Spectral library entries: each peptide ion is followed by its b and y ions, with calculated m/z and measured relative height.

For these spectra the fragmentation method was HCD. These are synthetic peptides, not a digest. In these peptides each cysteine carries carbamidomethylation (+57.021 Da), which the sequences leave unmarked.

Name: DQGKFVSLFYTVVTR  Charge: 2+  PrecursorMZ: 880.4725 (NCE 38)
175.1190 230 y1
244.0928 330 b2
276.1666 80 y2
301.1143 180 b3
375.2350 60 y3
429.2092 50 b4
443.2451 40 y7^2
474.3035 50 y4
543.3031 20 y9^2
575.3511 120 y5
576.2776 290 b5
675.3461 90 b6
693.3586 60 b12^2
730.4190 20 y12^2
738.4145 170 y6
762.3781 30 b7
875.4622 20 b8
885.4828 320 y7
998.5670 270 y8
1085.5990 999 y9
1184.6674 699 y10
1331.7358 809 y11
1459.8308 40 y12
1516.8522 110 y13

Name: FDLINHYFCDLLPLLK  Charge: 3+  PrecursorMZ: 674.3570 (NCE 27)
147.1128 70 y1
260.1969 110 y2
263.1026 589 b2
376.1867 200 b3
470.3337 829 y4
583.4178 300 y5
663.2846 130 b10^2
696.5018 100 y6
709.8787 160 y11^2
740.3726 70 b6
766.9001 460 y12^2
811.5287 210 y7
823.4421 719 y13^2
879.9842 999 y14^2
937.4977 769 y15^2
937.9791 440 b15^2
971.5594 200 y8
1118.6278 130 y9
1281.6912 80 y10

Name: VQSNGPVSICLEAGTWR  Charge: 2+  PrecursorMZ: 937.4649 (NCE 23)
175.1190 68 y1
228.1343 315 b2
361.1983 68 y2
429.2092 96 b4
486.2307 82 b5
519.2674 315 y4
590.3045 260 y5
694.8532 96 y12^2
719.3471 260 y6
723.3639 110 y13^2
780.3854 205 y14^2
823.9014 848 y15^2
832.4312 96 y7
882.4680 82 b9
887.9307 96 y16^2
992.4619 862 y8
1105.5459 329 y9
1192.5779 999 y10
1388.6991 438 y12
1445.7206 452 y13
1559.7634 82 y14
1646.7955 383 y15

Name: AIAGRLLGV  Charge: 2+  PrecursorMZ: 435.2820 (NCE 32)
118.0863 60 y1
175.1077 60 y2
185.1284 150 b2
469.2881 20 b5
582.3722 30 b6
614.3984 180 y6
685.4355 999 y7
695.4563 50 b7
752.4777 20 b8
798.5196 40 y8

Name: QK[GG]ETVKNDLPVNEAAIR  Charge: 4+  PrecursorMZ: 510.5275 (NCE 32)
175.1190 280 y1
288.2030 250 y2
353.1806 60 b8^3
359.2401 619 y3
371.2037 70 b2
430.2773 779 y4
435.2456 40 y8^2
500.2463 50 b3
529.2673 350 b8^2
559.3198 450 y5
585.8093 509 b9^2
634.3357 60 b10^2
673.3628 999 y6
683.8699 50 b11^2
700.3624 90 b5
772.4312 140 y7
869.4839 40 y8

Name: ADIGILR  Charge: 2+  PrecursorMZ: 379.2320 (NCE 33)
175.1190 569 y1
187.0713 120 b2
288.2030 130 y2
401.2871 100 y3
458.3085 999 y4
571.3926 370 y5
686.4196 140 y6

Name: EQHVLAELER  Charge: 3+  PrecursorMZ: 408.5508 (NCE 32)
175.1190 629 y1
209.1264 20 y3^2
304.1616 509 y2
395.1674 559 b3
417.2456 999 y3
494.2358 260 b4
546.2882 689 y4
607.3198 80 b5
617.3253 609 y5
678.3569 40 b6
730.4094 90 y6
807.3995 10 b7
829.4778 30 y7

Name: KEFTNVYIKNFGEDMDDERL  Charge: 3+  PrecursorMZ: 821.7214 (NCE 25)
258.1448 143 b2
288.2030 143 y2
405.2133 71 b3
417.2456 999 y3
532.2725 214 y4
613.7534 71 y10^2
619.3324 285 b10^2
647.2995 214 y5
692.8666 285 b11^2
719.3723 357 b6
721.3774 71 b12^2
734.8223 500 y12^2
778.3400 571 y6
785.8986 143 b13^2
791.3643 143 y13^2
843.4121 285 b14^2
872.8960 428 y14^2
882.4356 357 b7
893.3669 357 y7
922.4302 143 y15^2
966.4459 143 b16^2
979.4517 285 y16^2
995.5197 500 b8
1022.4095 143 y8
1023.9593 500 b17^2
1029.9755 285 y17^2
1079.4310 714 y9
1103.5096 642 y18^2
1123.6146 143 b9
1168.0310 500 y19^2
1226.4994 285 y10
1340.5424 285 y11

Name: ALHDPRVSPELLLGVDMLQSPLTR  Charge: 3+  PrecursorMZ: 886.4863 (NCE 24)
175.1190 54 y1
276.1666 54 y2
322.1874 54 b3
437.2143 189 b4
486.3035 297 y4
551.7856 81 b10^2
573.3355 486 y5
608.3276 594 b11^2
608.8214 324 y11^2
664.8697 999 b12^2
665.3634 648 y12^2
701.3940 432 y6
721.4117 540 b13^2
721.9054 324 y13^2
749.9225 648 b14^2
799.4567 216 b15^2
814.4781 270 y7
856.9702 513 b16^2
876.4686 27 b8
922.4904 243 b17^2
945.5186 189 y8
979.0324 243 b18^2
1043.0616 189 b19^2
1060.5455 459 y9
1086.5778 108 b20^2
1102.5640 54 b10
1111.1223 108 y20^2
1159.6140 135 y10
1168.6357 27 y21^2
1215.6481 81 b11
1216.6354 540 y11
1328.7321 108 b12
1329.7195 189 y12
1442.8036 54 y13

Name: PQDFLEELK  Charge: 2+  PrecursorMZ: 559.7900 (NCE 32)
147.1128 549 y1
226.1186 689 b2
260.1969 609 y2
341.1456 460 b3
389.2395 210 y3
389.7209 20 y6^2
488.2140 200 b4
518.2820 230 y4
601.2980 130 b5
631.3661 190 y5
730.3406 140 b6
778.4345 290 y6
859.3832 180 b7
893.4615 999 y7
972.4673 20 b8
1021.5201 440 y8

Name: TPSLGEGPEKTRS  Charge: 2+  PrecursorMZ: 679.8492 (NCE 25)
199.1077 260 b2
262.1510 40 y2
286.1397 170 b3
363.1987 160 y3
387.7089 10 y7^2
399.2238 190 b4
456.2453 70 b5
480.7409 110 y9^2
491.2936 130 y4
537.2829 230 y10^2
549.2773 10 b11^2
580.7990 999 y11^2
585.2878 280 b6
627.3279 320 b12^2
629.3253 999 y12^2
642.3093 90 b7
717.3890 200 y6
774.4105 539 y7
868.4047 50 b9
903.4531 140 y8
960.4745 579 y9
996.4996 40 b10
1073.5586 120 y10
1097.5474 10 b11
1160.5906 210 y11

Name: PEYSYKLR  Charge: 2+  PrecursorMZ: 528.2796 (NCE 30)
175.1190 100 y1
227.1026 529 b2
288.2030 40 y2
333.7003 20 y5^2
390.1660 80 b3
415.2320 150 y6^2
416.2980 60 y3
477.1980 30 b4
479.7533 90 y7^2
579.3613 120 y4
666.3933 380 y5
768.3563 10 b6
829.4567 999 y6
881.4404 20 b7
958.4993 480 y7